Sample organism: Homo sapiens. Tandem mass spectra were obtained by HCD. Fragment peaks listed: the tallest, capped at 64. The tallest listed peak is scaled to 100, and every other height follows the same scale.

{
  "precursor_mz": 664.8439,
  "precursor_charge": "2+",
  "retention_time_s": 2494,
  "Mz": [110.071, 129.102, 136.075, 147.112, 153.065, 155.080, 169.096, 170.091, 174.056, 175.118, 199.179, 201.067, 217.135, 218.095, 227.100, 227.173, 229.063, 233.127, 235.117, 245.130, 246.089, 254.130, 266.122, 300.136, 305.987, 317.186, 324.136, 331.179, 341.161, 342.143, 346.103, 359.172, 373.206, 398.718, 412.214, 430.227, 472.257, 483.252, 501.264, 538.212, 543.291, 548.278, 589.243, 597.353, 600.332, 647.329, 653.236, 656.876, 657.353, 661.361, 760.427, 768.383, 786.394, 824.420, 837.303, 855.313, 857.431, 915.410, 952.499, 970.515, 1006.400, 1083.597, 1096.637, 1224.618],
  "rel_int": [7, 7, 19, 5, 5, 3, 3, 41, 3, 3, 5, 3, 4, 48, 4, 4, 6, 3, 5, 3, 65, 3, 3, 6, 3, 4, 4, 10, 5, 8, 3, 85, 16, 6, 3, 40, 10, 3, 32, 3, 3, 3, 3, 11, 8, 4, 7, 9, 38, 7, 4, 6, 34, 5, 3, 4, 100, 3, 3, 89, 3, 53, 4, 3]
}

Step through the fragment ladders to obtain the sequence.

With m/z 664.8439 and charge 2+, the precursor has a neutral mass of 1327.673 Da.

y series, C-terminal end first, starting from the mass of water plus a proton (19.018):
y1 147.112: +128.094 = K
y3 373.206: +226.094 = a gap, perhaps E + P
y4 430.227: +57.021 = G
y5 501.264: +71.037 = A
y6 600.332: +99.068 = V
y7 657.353: +57.021 = G
y8 786.394: +129.041 = E
y9 857.431: +71.037 = A
y10 970.515: +113.084 = L/I
y11 1083.597: +113.082 = L/I
Remainder from the last y ion to MH+: 245.08 = a gap, perhaps M + N

b-ion series, N-terminus onward, starting at 1.007 (a proton):
b2 246.089: +245.082 = a gap, perhaps M + N
b3 359.172: +113.083 = L/I
b4 472.257: +113.085 = L/I
b5 543.291: +71.034 = A

These steps get as far as {245.082}LLAEGVAG{226.094}K, leaving the gaps open. Any L could be I.

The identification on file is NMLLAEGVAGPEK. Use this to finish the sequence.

NM weighs 245.083, for the gap of 245.082.
PE weighs 226.095, for the gap of 226.094.
Calculated mass 1327.681 Da; observed 1327.673 Da.

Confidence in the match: secure, 99%
Matched peaks: 129.102: y1-H2O | 147.112: y1 | 155.080: int(GP) | 199.179: int(LL-CO) | 217.135: int(ML-CO) | 218.095: a2 | 227.100: int(PE) | 227.173: int(LL) | 229.063: b2-NH3 | 245.130: int(ML) | 246.089: b2 | 331.179: a3 | 341.161: b3-H2O | 342.143: b3-NH3 | 359.172: b3 | 373.206: y3 | 412.214: y4-H2O | 430.227: y4 | 472.257: b4 | 483.252: y5-H2O | 501.264: y5 | 543.291: b5 | 600.332: y6 | 657.353: y7 | 768.383: y8-H2O | 786.394: y8 | 857.431: y9 | 952.499: y10-H2O | 970.515: y10 | 1083.597: y11